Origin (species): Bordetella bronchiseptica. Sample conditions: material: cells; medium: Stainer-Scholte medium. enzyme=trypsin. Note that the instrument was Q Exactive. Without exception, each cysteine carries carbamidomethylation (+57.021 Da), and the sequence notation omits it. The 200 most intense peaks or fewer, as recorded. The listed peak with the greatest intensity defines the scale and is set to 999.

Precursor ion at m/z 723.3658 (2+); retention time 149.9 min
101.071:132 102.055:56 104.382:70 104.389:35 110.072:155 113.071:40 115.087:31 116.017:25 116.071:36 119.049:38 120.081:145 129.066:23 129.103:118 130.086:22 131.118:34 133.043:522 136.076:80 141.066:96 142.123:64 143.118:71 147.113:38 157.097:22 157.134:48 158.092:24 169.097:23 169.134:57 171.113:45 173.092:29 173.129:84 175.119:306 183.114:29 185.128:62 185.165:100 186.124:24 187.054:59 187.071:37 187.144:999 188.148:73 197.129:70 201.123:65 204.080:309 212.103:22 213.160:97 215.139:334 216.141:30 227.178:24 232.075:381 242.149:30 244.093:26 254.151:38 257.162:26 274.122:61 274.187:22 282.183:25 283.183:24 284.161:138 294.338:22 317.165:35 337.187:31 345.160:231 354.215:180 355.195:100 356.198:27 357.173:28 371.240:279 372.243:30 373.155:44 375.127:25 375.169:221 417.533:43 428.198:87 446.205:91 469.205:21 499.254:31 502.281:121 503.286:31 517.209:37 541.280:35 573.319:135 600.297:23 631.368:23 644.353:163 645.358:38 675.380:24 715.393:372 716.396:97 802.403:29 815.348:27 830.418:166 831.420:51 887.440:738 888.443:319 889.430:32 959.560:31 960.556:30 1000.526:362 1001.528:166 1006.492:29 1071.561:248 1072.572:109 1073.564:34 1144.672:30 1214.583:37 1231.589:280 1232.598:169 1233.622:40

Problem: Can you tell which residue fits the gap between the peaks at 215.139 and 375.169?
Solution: The two peaks differ by 160.030; this matches cysteine (C) with carbamidomethylation, residue mass 160.031.

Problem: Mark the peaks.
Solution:
133.043 immonium C(cam)
143.118 int(LG-CO)
157.134 int(AL-CO)
158.092 y1-NH3
171.113 int(LG)
175.119 y1
185.128 int(AL)
187.071 int(DA)
187.144 a2
188.148 a2 isotope
197.129 b2-H2O
204.080 int(CA-CO)
215.139 b2
216.141 b2 isotope
232.075 int(CA)
242.149 int(ALG)
244.093 int(GDA)
257.162 y2-NH3
274.122 int(IC)
274.187 y2
345.160 int(ICA)
354.215 y3-NH3
371.240 y3
372.243 y3 isotope
375.169 b3
428.198 b4-H2O
446.205 b4
502.281 y4
503.286 y4 isotope
541.280 b5-H2O
573.319 y5
644.353 y6
645.358 y6 isotope
715.393 y7
716.396 y7 isotope
830.418 y8
831.420 y8 isotope
887.440 y9
888.443 y9 isotope
1000.526 y10
1001.528 y10 isotope
1071.561 y11
1072.572 y11 isotope
1231.589 y12
1232.598 y12 isotope

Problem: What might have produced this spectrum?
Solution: {"TICALGDAAAMPVR": "99%"}